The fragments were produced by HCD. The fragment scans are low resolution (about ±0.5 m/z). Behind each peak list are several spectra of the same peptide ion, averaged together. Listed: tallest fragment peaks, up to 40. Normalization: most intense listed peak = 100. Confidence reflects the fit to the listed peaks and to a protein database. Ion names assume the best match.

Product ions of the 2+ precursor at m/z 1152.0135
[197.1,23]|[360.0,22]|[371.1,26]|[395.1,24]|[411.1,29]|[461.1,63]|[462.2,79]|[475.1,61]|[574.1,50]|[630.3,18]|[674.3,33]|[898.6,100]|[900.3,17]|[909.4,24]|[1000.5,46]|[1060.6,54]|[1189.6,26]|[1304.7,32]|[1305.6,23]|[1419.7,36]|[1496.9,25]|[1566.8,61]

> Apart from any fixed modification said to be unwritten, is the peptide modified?
Modifications to report: none.

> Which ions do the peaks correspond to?
y4 = 462.2 | y14 = 1566.8 | b4 = 475.1 | y10 = 1060.6 | b5 = 574.1 | y13 = 1419.7 | y6 = 674.3 | y12 = 1304.7 | y11 = 1189.6 | y12 M+1 = 1305.6 | b3 = 360.0

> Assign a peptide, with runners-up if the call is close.
1. DDEDVYFDDESAEVVISSLR, secure, 99%